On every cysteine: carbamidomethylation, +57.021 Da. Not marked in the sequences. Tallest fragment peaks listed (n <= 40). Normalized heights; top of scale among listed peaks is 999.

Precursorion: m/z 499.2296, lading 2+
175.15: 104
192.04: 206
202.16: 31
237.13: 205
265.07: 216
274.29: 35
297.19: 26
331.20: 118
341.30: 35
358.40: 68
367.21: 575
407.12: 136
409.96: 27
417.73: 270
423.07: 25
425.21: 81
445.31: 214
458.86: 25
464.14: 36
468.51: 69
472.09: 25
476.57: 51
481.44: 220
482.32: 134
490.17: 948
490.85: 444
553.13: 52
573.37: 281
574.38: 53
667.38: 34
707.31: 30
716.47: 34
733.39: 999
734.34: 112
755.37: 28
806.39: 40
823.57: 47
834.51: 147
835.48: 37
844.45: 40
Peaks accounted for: y1 +R (175.15) | y2 +V (274.29) | y3 +G (331.20) | y4 +N (445.31) | y5 +Q (573.37) | y6 +C (733.39) | y6 2+ (367.21) | y7 +T (834.51) | y7 2+ (417.73) | b2 +YT (265.07) | b3 +C (425.21) | b4 +Q (553.13) | b5 +N (667.38) | b3-H2O (407.12) | b6-NH3 (707.31) | b7-NH3 (806.39) | a2 (237.13) | precursor-H2O 2+ (490.17) | y5 iso1 (574.38) | y6 iso1 (734.34) | y7 iso1 (835.48)
Suggested sequence: YTCQNGVR, 99%
Elemental formula: C40H64N14O14S
Calculated monoisotopic mass: 996.4447 Da
Precursor error: -0.1 ppm
Explained intensity: 75%
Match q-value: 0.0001
Species: Bacillus subtilis
Observed mass: 996.445 Da
Stretches of unproven order: none

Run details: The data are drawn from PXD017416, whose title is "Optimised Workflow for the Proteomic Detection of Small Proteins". Sampled organism(s): Bacillus subtilis subsp. subtilis str. 168. The sample: strain: 168 trp+; material: cells; extract: trypsin digest; method: LTQ Orbitrap Elite, CID. Digestion of the proteins employed trypsin. Fragmentation was done with CID. Fragment m/z values are accurate only to about 0.5.